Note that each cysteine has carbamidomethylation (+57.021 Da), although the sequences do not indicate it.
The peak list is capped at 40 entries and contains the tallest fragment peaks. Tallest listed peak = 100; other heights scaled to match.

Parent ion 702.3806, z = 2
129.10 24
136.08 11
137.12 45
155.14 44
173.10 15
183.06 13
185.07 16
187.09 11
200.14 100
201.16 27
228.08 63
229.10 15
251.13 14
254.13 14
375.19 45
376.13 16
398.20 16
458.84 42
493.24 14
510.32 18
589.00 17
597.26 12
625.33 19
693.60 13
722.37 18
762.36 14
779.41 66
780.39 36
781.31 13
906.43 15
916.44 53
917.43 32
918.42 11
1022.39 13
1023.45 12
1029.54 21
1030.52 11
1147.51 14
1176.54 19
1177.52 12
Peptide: NIFLHGPDQQVK(+8.01) (0.99)
Mods: a heavy SILAC label on K12
Molecular formula: C57[13C]6H98N16[15N]2O18
Monoisotopic mass: 1402.7448 Da
Intensity explained: 77%
Backbone bonds with an ion: 9 of 11
Precursor neutral mass: 1402.747 Da
Ion assignments: 137.12 (y1-18); 155.14 (y1); 200.14 (a2); 228.08 (b2); 254.13 (y2); 375.19 (b3); 376.13 (b3 13C); 458.84 (y8^2); 493.24 (y4-17); 510.32 (y4); 589.00 (y10^2); 597.26 (a5); 625.33 (y5 or b5); 693.60 (precursor-18^2); 722.37 (y6); 762.36 (b7-17 or y7-17); 779.41 (y7); 780.39 (y7 13C); 916.44 (y8); 917.43 (y8 13C); 1022.39 (b9); 1029.54 (y9); 1030.52 (y9 13C); 1176.54 (y10); 1177.52 (y10 13C)

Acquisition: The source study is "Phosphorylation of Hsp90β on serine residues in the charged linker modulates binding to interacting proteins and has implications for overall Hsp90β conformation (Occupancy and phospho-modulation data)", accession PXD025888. Sample: Homo sapiens. Which instrument? Orbitrap Fusion. Expect fragment mass errors of up to 0.5 m/z.